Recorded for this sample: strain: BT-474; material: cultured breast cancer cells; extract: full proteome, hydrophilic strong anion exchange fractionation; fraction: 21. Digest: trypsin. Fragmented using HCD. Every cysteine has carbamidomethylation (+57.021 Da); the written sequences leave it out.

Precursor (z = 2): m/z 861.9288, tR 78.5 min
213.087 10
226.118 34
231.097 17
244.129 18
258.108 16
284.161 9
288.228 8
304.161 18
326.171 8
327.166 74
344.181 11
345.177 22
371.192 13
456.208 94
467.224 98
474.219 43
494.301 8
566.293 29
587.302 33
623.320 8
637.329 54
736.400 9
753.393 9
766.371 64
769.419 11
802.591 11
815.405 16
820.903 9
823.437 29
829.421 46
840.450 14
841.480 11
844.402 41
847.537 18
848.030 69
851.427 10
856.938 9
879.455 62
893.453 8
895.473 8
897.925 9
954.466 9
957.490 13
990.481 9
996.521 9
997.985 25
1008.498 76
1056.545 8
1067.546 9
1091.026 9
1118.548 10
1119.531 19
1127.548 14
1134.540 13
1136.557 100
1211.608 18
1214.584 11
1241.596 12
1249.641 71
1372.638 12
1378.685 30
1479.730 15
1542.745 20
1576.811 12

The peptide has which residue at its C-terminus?
R, that is, arginine.

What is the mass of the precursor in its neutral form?
The neutral mass is 1721.843 Da, from (m/z − 1.00728) × 2.

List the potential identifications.
(+43.01)-SLTELQELEAVYER
Confidence: high

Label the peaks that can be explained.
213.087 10 int TE-H2O
226.118 34 b2-H2O
231.097 17 int TE
244.129 18 b2
258.108 16 int QE
284.161 9 n/a
288.228 8 n/a
304.161 18 y2
326.171 8 int LTE-H2O
327.166 74 b3-H2O
344.181 11 int LTE
345.177 22 b3
371.192 13 int ELQ
456.208 94 b4-H2O
467.224 98 y3
474.219 43 b4
494.301 8 n/a
566.293 29 y4
587.302 33 b5
623.320 8 n/a
637.329 54 y5
736.400 9 n/a
753.393 9 n/a
766.371 64 y6
769.419 11 n/a
802.591 11 n/a
815.405 16 n/a
820.903 9 n/a
823.437 29 n/a
829.421 46 n/a
840.450 14 n/a
841.480 11 n/a
844.402 41 b7
847.537 18 n/a
848.030 69 n/a
851.427 10 n/a
856.938 9 n/a
879.455 62 y7
893.453 8 n/a
895.473 8 n/a
897.925 9 n/a
954.466 9 n/a
957.490 13 b8
990.481 9 y8-H2O
996.521 9 n/a
997.985 25 n/a
1008.498 76 y8
1056.545 8 n/a
1067.546 9 n/a
1091.026 9 n/a
1118.548 10 y9-H2O
1119.531 19 y9-NH3
1127.548 14 n/a
1134.540 13 n/a
1136.557 100 y9
1211.608 18 n/a
1214.584 11 n/a
1241.596 12 n/a
1249.641 71 y10
1372.638 12 n/a
1378.685 30 y11
1479.730 15 y12
1542.745 20 n/a
1576.811 12 n/a

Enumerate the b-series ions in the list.
b2, b3, b4, b5, b7 and b8.